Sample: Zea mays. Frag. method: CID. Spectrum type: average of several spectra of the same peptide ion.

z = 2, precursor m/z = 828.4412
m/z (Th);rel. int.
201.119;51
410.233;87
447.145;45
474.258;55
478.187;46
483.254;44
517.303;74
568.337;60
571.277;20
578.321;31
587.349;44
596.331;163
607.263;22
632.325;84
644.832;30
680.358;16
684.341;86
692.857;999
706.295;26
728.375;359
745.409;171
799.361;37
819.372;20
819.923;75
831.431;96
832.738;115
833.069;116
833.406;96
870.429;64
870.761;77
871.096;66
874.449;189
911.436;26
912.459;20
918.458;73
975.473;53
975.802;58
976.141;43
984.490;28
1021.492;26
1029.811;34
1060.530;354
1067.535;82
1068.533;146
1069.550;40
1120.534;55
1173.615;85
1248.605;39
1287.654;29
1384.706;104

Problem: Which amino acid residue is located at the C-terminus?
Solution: Arginine, written R.

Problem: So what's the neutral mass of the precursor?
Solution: With 1.00728 as the proton mass, (m/z − 1.00728) × 2 = 1654.868 Da.

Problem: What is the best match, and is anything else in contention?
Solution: {"SLAPNIWELDDVKR": "99%"}

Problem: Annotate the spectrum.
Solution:
b2 201.119
b5 483.254
y4 517.303
a6 568.337
b6-H2O 578.321
b6 596.331
y5 632.325
y11-NH3++ 684.341
y11++ 692.857
y12++ 728.375
y6 745.409
parent-NH3++ 819.923
y7 874.449
b8 911.436
y8 1060.530
y9 1173.615
y10 1287.654
y11 1384.706

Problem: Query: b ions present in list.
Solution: b2, b5, b6 and b8.

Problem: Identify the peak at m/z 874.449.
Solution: m/z 874.449 is labelled y7, which refers to the last 7 residues (ELDDVKR), charge 1+.